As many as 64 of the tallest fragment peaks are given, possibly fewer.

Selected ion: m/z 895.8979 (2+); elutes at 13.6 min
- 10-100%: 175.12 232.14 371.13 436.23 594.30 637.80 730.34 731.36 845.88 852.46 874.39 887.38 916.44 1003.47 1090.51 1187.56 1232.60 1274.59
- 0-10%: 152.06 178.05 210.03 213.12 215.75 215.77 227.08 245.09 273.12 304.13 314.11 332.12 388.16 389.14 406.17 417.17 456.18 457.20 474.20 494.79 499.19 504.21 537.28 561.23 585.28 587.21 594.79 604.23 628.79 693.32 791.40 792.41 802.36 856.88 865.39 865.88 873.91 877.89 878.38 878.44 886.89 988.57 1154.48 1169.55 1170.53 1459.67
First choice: (+43.01)-GSGSGQSPSSGQHGTGFGR
Certainty: more likely than not
Other contenders: none found
Fragment assignments:
175.12 → y1
227.08 → b3-H2O
232.14 → y2
245.09 → b3
273.12 → int(SGQ)
304.13 → a4
314.11 → b4-H2O
332.12 → b4
371.13 → b5-H2O
389.14 → b5
436.23 → y4
457.20 → int(PSSGQ)
499.19 → b6-H2O
537.28 → y5
585.28 → y12-H2O++
587.21 → b7-NH3
594.30 → y6
604.23 → b7
628.79 → y13-H2O++
637.80 → y13++
693.32 → y14-NH3++
730.34 → y15++
731.36 → y7
802.36 → y17++
845.88 → y18++
886.89 → parent-H2O++
887.38 → parent-NH3++
916.44 → y9
1003.47 → y10
1090.51 → y11
1169.55 → y12-H2O
1170.53 → y12-NH3
1187.56 → y12
1274.59 → y13
1459.67 → y15

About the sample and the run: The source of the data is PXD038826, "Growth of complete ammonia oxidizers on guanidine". Species: Candidatus Nitrospira inopinata. The peptides result from digestion with trypsin. The peptide ions were fragmented by HCD; the mass spectrometer was Q Exactive HF.